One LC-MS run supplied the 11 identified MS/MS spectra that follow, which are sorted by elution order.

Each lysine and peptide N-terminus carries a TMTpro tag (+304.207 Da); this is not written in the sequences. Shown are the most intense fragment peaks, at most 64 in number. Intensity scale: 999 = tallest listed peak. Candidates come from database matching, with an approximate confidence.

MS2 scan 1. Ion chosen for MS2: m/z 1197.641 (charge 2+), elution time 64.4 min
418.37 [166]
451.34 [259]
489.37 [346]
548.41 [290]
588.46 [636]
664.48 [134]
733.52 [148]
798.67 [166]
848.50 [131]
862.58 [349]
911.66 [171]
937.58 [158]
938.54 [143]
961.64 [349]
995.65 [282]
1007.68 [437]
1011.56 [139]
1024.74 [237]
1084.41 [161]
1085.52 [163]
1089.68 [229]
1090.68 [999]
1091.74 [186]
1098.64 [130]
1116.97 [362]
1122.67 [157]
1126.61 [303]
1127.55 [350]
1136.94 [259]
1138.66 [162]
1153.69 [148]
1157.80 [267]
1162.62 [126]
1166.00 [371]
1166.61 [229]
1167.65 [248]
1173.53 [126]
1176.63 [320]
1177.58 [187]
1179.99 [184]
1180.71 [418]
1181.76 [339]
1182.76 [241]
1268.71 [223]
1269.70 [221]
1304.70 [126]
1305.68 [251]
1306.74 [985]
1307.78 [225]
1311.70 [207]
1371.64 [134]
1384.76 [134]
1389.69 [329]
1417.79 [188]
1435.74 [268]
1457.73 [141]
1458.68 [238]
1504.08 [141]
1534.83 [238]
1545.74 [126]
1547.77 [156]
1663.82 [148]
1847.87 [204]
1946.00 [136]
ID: SGQSALYDALFSSQSPK (confidence 90%)
Molecular formula: C94[13C]14H170N22[15N]4O34; Measured neutral mass: 2393.267 Da; Stretches of unproven order: S1-G2, Q3-S4, A5-L6, A9-L10, S12-S15
Interpreted peaks: 1180.71 (y(8)-NH3 or b(9)-NH3) | 1126.61 (b(8)) | 548.41 (y(2)) | 451.34 (y(1)) | 1268.71 (y(9)) | 1269.70 (y(9) M+1) | 1084.41 (y(7)) | 937.58 (y(6)) | 1457.73 (b(11)) | 1011.56 (b(7)) | 1946.00 (y(15)) | 664.48 (b(4)) | 848.50 (b(6)) | 1098.64 (a(8))

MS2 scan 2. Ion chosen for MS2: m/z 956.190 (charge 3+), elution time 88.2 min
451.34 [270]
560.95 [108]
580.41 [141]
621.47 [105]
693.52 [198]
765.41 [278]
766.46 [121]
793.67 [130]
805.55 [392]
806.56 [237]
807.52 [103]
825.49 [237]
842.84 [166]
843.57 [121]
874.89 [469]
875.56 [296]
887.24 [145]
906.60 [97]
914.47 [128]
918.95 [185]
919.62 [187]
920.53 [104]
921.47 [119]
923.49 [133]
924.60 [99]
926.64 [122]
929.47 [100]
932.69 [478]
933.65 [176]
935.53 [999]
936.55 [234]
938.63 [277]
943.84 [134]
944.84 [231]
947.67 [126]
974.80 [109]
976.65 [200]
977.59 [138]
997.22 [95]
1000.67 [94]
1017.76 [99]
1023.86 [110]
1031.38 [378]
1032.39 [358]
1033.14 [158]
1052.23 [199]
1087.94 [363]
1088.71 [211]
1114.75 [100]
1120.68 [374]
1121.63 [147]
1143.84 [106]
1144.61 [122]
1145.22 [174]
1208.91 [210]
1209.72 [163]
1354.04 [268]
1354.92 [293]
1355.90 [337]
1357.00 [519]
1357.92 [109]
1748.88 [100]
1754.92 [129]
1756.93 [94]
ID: SNQMPSLGALYSAEHGLLLEK (confidence 90%)
Molecular formula: C115[13C]14H210N28[15N]4O38S; Measured neutral mass: 2865.548 Da; Stretches of unproven order: S1-M4, P5-G8, A9-H15
Interpreted peaks: 874.89 (y(13)^2+) | 1031.38 (b(17)^2+) | 1087.94 (b(18)^2+) | 765.41 (b(4)) | 451.34 (y(1)) | 806.56 (y(4)) | 1208.91 (b(20)^2+) | 976.65 (y(6)) | 693.52 (y(3)) | 919.62 (y(5)) | 580.41 (y(2)) | 977.59 (y(6) M+1) | 1144.61 (b(19)^2+) | 766.46 (b(4) M+1) | 921.47 (a(6)) | 974.80 (b(16)^2+) | 920.53 (y(5) M+1) | 807.52 (y(4) M+1)

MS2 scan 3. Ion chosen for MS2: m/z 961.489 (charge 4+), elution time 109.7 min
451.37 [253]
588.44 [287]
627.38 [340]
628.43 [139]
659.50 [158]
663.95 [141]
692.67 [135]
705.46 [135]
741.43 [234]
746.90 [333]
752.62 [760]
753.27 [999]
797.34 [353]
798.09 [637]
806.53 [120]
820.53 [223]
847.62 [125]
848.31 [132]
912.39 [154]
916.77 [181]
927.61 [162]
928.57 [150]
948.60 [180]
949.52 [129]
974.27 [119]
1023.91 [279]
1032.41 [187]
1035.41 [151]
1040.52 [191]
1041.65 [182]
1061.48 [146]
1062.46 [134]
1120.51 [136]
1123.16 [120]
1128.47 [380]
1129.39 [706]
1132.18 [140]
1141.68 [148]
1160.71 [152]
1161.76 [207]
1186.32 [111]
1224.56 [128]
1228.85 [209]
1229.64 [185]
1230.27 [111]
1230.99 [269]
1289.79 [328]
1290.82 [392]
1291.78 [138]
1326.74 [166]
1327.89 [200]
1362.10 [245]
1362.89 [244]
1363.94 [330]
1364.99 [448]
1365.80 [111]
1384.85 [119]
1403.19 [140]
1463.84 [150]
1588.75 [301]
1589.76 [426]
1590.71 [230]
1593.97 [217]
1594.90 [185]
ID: SSFDWLTGSSTDPLVDHTSPSSDSLLFAHK (confidence 90%)
Molecular formula: C159[13C]14H262N38[15N]4O56; Measured neutral mass: 3841.927 Da; Stretches of unproven order: S1-D4, G8-D12, P13-T18, S19-L26
Interpreted peaks: 752.62 (y(18)^3+) | 1128.47 (y(18)^2+) | 797.34 (y(12)^2+) | 1588.75 (b(12)) | 588.44 (y(2)) | 451.37 (y(1)) | 741.43 (b(4)) | 1040.52 (b(6)) | 927.61 (b(5)) | 659.50 (y(3)) | 1160.71 (b(19)-H2O^2+) | 1141.68 (b(7)) | 847.62 (y(13)^2+ or y(21)-H2O^3+) | 806.53 (y(4))

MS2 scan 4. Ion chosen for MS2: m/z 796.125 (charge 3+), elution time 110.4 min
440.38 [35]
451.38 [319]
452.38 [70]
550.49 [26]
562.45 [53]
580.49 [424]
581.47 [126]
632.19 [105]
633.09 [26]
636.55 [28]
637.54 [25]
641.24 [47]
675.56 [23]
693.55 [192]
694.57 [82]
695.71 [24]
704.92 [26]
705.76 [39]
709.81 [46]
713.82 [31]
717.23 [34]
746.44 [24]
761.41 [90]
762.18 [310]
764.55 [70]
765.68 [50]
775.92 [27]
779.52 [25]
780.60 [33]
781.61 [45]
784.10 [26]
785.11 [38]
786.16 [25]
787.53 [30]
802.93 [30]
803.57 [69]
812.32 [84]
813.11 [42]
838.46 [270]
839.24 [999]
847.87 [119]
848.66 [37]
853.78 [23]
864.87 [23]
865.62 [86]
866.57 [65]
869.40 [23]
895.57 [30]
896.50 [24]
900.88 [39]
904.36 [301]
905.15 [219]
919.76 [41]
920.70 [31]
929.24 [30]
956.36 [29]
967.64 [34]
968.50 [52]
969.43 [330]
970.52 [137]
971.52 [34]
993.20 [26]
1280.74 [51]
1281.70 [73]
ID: ELYAGMPTIQITALEK (confidence 99%)
Molecular formula: C96[13C]14H182N20[15N]4O31S; Measured neutral mass: 2385.353 Da; Stretches of unproven order: E1-Y3, P7-I9
Interpreted peaks: 839.24 (y(13)^2+) | 580.49 (y(2)) | 969.43 (b(6)) | 451.38 (y(1)) | 904.36 (b(14)^2+) | 838.46 (b(5)) | 693.55 (y(3)) | 970.52 (b(6) M+1) | 581.47 (y(2) M+1) | 847.87 (b(13)^2+) | 632.19 (b(9)-H2O^2+) | 761.41 (b(11)^2+) | 865.62 (y(5)) | 812.32 (b(12)^2+) | 694.57 (y(3) M+1) | 764.55 (y(4)) | 452.38 (y(1) M+1) | 562.45 (y(2)-H2O) | 1280.74 (b(9)) | 781.61 (b(4)) | 704.92 (b(10)^2+) | 675.56 (y(3)-H2O)

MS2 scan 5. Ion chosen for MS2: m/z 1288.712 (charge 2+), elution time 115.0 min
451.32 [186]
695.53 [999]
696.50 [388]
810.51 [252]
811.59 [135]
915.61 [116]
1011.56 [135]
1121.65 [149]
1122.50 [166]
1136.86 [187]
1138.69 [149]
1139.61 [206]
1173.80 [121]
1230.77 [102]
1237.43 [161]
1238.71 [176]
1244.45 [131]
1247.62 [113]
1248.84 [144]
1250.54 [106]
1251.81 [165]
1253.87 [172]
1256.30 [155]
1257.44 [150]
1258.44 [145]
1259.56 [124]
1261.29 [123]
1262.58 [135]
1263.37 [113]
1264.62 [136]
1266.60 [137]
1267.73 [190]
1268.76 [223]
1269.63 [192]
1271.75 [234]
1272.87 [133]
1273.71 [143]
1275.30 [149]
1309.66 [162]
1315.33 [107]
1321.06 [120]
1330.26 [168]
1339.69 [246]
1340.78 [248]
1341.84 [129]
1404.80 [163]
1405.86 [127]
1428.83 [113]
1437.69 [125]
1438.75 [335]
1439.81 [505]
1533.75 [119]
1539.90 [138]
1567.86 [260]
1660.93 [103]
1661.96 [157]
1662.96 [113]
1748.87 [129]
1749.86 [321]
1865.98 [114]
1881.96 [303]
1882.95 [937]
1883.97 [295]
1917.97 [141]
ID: EIINTYTEAVQTVDPFK (confidence 90%)
Molecular formula: C105[13C]14H188N22[15N]4O36; Measured neutral mass: 2575.409 Da; Stretches of unproven order: E1-T7, Q11-V13, P15-F16
Interpreted peaks: 695.53 (y(3)) | 696.50 (y(3) M+1) | 1438.75 (b(10)) | 1749.86 (b(13)-NH3) | 1881.96 (b(14)) | 810.51 (y(4)) | 1340.78 (b(9) M+1) | 1339.69 (b(9)) | 1268.76 (b(8)) | 1139.61 (b(7)) | 1269.63 (b(8) M+1) | 451.32 (y(1)) | 1122.50 (b(7)-NH3) | 1138.69 (y(7)) | 1121.65 (b(7)-H2O or y(7)-NH3) | 811.59 (y(4) M+1) | 1748.87 (b(13)-H2O) | 1437.69 (y(10))

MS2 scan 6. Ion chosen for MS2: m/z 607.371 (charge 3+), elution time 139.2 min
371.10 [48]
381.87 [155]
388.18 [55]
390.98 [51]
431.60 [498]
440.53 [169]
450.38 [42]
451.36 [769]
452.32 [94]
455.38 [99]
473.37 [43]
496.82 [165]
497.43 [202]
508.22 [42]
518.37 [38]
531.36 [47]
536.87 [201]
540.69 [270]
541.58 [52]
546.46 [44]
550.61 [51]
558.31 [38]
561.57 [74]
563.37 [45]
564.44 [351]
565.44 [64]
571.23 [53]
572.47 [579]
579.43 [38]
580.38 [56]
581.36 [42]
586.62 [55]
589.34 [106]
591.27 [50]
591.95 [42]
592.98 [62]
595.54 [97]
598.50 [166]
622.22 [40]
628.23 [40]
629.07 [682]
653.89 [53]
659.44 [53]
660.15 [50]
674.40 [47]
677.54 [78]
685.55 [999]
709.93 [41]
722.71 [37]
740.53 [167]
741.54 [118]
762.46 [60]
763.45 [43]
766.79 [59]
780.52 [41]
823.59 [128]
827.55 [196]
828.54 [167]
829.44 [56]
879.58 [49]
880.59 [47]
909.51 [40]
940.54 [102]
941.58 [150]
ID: FFPNVYALLK (confidence 90%)
Molecular formula: C78[13C]14H140N14[15N]4O19; Measured neutral mass: 1819.091 Da; Stretches of unproven order: F1-V5
Interpreted peaks: 451.36 (y(1)) | 629.07 (b(8)^2+) | 572.47 (b(7)^2+) | 564.44 (y(2)) | 536.87 (b(6)^2+) | 455.38 (b(5)^2+) | 677.54 (y(3)) | 565.44 (y(2) M+1) | 909.51 (b(5))

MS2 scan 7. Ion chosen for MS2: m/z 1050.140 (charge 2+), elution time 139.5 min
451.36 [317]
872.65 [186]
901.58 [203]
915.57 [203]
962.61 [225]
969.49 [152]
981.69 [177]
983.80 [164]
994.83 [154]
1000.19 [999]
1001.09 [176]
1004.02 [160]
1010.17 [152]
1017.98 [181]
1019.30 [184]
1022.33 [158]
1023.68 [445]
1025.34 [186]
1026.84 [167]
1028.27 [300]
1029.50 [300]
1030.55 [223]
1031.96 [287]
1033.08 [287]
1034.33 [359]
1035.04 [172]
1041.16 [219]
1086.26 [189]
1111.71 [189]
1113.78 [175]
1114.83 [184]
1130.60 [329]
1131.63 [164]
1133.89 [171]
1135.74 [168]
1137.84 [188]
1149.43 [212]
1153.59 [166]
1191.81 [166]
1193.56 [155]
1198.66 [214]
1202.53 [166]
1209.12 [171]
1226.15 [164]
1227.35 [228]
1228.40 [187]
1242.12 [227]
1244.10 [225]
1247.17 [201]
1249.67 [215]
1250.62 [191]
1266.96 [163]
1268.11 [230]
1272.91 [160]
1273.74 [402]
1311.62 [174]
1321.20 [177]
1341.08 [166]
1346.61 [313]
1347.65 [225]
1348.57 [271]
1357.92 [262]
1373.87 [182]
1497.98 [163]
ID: ILASLVTQFNSGLK (confidence 90%)
Molecular formula: C84[13C]14H165N19[15N]4O26; Measured neutral mass: 2098.265 Da; Stretches of unproven order: I1-A3, S4-V6, T7-Q8, F9-L13
Interpreted peaks: 1130.60 (b(8)) | 451.36 (y(1)) | 1041.16 (p-H2O^2+) | 1198.66 (y(8)) | 901.58 (b(6)) | 1373.87 (b(10)-H2O) | 1131.63 (b(8) M+1) | 1497.98 (y(11)) | 969.49 (y(6))

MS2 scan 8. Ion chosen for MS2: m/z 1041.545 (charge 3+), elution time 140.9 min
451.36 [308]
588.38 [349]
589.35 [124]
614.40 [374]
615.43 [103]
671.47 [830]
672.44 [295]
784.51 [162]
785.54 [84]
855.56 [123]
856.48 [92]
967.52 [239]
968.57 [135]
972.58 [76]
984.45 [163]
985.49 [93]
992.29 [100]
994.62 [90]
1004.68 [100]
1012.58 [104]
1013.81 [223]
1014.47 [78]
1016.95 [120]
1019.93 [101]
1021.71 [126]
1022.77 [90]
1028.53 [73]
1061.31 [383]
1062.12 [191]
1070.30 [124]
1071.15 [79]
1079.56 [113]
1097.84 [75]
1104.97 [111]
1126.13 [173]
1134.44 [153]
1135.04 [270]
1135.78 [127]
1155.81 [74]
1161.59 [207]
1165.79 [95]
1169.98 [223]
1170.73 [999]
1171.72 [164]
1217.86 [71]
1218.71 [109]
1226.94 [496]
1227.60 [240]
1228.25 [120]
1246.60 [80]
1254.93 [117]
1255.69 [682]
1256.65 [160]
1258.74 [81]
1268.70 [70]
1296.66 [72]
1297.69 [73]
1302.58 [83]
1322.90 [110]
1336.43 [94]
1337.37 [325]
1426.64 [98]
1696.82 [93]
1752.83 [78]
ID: GPEPGPQPTMEGDVLDTLEALGYK (confidence 99%)
Molecular formula: C126[13C]14H222N28[15N]4O45S; Measured neutral mass: 3121.613 Da; Stretches of unproven order: G1-E3, P4-Q7, P8-M10, E11-V14, L15-T17
Interpreted peaks: 671.47 (y(3)) | 1226.94 (b(21)^2+) | 1061.31 (b(18)-H2O^2+) | 614.40 (y(2)) | 588.38 (b(3)) | 451.36 (y(1)) | 672.44 (y(3) M+1) | 1135.04 (b(19)^2+) | 967.52 (b(7)) | 1013.81 (b(17)^2+) | 1169.98 (b(20)^2+) | 984.45 (y(6)) | 784.51 (y(4)) | 968.57 (b(7) M+1) | 1070.30 (b(18)^2+) | 589.35 (b(3) M+1) | 855.56 (y(5)) | 1079.56 (y(7)-H2O) | 615.43 (y(2) M+1) | 1004.68 (b(17)-H2O^2+) | 1696.82 (b(14)) | 985.49 (y(6) M+1) | 785.54 (y(4) M+1) | 1097.84 (y(7)) | 1297.69 (b(10) M+1) | 1296.66 (b(10)) | 1217.86 (b(21)-H2O^2+)

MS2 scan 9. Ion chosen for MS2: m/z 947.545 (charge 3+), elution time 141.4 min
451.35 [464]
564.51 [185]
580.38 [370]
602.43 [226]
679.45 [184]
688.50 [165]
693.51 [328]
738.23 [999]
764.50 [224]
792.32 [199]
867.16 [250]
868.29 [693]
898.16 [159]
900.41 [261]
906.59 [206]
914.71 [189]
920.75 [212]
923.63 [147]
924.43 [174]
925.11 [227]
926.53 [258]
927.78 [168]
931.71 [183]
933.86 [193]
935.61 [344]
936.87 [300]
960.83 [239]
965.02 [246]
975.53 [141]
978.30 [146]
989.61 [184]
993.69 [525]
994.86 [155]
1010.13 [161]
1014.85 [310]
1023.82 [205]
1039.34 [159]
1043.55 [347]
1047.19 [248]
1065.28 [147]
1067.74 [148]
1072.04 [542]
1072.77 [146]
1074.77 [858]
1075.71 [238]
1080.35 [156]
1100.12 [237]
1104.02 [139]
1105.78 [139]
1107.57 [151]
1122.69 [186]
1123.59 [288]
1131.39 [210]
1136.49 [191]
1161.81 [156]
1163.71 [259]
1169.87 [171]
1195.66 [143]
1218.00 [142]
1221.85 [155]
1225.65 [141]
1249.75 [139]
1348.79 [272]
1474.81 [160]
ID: SILSSASATVATVGQGISNVIEK (confidence 99%)
Molecular formula: C111[13C]14H216N28[15N]4O41; Measured neutral mass: 2839.613 Da; Stretches of unproven order: S1-A6, S7-T9, A11-V13, G14-Q15, N19-V20
Interpreted peaks: 738.23 (b(13)-H2O^2+) | 1074.77 (b(20)^2+) | 868.29 (b(16)^2+) | 993.69 (y(6)) | 451.35 (y(1)) | 580.38 (y(2)) | 693.51 (y(3)) | 1348.79 (y(10)) | 1163.71 (y(8)) | 764.50 (a(5)) | 1131.39 (b(21)^2+) | 906.59 (y(5)) | 1122.69 (b(9)) | 989.61 (y(17)^2+) | 1221.85 (b(10)) | 994.86 (y(6) M+1) | 1195.66 (b(22)^2+)

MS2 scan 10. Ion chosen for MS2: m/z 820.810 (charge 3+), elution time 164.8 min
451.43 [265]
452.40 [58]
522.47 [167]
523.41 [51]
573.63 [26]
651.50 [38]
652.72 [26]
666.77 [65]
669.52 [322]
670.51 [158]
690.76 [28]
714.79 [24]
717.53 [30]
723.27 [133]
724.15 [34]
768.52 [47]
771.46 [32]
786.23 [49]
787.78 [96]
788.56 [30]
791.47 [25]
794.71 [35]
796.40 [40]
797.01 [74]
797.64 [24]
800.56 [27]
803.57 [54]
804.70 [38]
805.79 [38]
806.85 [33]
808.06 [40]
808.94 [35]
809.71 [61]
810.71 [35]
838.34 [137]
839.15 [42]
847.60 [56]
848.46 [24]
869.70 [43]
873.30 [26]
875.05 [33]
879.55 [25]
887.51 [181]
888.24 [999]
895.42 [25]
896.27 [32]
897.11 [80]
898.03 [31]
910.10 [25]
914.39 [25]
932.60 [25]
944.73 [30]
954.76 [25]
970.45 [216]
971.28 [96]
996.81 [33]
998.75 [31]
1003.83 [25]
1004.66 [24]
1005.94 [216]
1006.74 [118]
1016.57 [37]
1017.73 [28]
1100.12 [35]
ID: LWISNGGLADIFTVFAK (confidence 99%)
Molecular formula: C105[13C]14H184N22[15N]4O29; Measured neutral mass: 2459.408 Da; Stretches of unproven order: L1-I3, S4-I11
Interpreted peaks: 669.52 (y(3)) | 451.43 (y(1)) | 1005.94 (b(16)^2+) | 970.45 (b(15)^2+) | 887.51 (b(14)-H2O^2+) | 522.47 (y(2)) | 670.51 (y(3) M+1) | 838.34 (b(13)-H2O^2+) | 723.27 (b(11)^2+) | 787.78 (b(12)-H2O^2+) | 452.40 (y(1) M+1) | 523.41 (y(2) M+1) | 768.52 (y(4)) | 869.70 (y(5)) | 651.50 (y(3)-H2O) | 717.53 (b(3))

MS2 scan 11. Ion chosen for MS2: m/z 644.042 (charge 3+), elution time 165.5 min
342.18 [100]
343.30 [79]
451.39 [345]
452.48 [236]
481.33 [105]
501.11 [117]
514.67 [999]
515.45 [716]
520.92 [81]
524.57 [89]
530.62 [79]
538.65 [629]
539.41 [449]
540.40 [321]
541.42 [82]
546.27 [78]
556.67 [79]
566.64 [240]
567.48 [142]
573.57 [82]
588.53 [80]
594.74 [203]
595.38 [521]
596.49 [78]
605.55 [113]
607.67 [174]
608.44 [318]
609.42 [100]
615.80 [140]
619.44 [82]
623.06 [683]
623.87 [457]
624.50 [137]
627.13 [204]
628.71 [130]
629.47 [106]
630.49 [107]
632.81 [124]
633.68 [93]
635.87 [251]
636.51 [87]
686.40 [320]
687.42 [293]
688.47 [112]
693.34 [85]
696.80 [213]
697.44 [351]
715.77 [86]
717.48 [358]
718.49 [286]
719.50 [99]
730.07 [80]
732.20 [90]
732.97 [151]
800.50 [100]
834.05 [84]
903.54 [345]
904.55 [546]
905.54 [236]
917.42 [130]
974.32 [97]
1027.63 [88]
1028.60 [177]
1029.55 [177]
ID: WLLWPMLFPVAPR (confidence 90%)
Molecular formula: C91[13C]7H145N19[15N]2O17S; Measured neutral mass: 1929.104 Da; Stretches of unproven order: W1-L3, P5-M6, F8-R13
Interpreted peaks: 514.67 (y(9)^2+) | 623.06 (b(7)^2+) | 717.48 (b(3)) | 903.54 (b(4)) | 686.40 (y(6)) | 566.64 (b(6)^2+) | 607.67 (y(10)^2+) | 1027.63 (y(9))

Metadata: The sample was sourced from Homo sapiens. Trypsin digestion with RapiGest, TMTpro 16plex labelling, C18 SPE, Accucore150 column 180 min gradient, Orbitrap Fusion Lumos, MS3 TMT with real-time search. The sample: strain: HEK293T; material: cultured cells; extract: AHA-labelled newly synthesized proteins, streptavidin enrichment. Digestion protease: trypsin. Instrument used: Orbitrap Fusion Lumos. Fragmentation used: CID. Low-resolution MS/MS; allow 0.5 m/z on fragment masses.